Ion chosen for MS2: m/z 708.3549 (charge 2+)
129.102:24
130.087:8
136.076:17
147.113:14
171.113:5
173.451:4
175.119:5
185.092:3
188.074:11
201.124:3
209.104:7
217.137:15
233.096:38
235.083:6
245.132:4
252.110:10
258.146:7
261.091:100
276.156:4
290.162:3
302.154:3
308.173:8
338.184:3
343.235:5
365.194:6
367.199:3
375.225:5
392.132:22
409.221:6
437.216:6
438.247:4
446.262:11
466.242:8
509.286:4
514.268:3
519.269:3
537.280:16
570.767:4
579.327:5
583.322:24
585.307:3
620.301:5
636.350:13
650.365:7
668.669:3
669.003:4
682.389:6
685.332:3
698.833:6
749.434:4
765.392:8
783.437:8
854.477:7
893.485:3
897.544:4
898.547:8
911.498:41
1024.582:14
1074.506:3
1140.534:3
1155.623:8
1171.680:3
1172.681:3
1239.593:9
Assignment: MEMLGATVHAVEK
Confidence: 0.99
Modified residues: none
Formula: C60H102N16O19S2
Calculated monoisotopic mass: 1414.6949 Da
Error: +0.3 ppm
Backbone bonds with an ion: 11 of 12
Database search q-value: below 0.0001
Precursor neutral mass: 1414.695 Da
Peak labels: 129.102 y1-H2O+; 130.087 y1-NH3+; 147.113 y1+; 171.113 int. LG; 201.124 int. TV; 209.104 int. HA; 217.137 int. ML-CO; 233.096 a2+; 245.132 int. ML; 258.146 y2-H2O+; 261.091 b2+; 276.156 y2+; 302.154 int. MLG; 308.173 int. VHA; 338.184 int. TVH; 375.225 y3+; 392.132 b3+; 409.221 int. ATVH; 437.216 int. HAVE; 446.262 y4+; 583.322 y5+; 682.389 y6+; 783.437 y7+; 854.477 y8+; 893.485 y9-H2O+; 911.498 y9+; 1024.582 y10+; 1155.623 y11+

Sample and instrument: Species sampled: Fusobacterium nucleatum subsp. nucleatum ATCC 23726. Experimental condition: strain: ATCC 23726; material: cells; genome: NZ_CP028109.1. Enzyme used for proteolysis: trypsin. Measured on Orbitrap Fusion (HCD).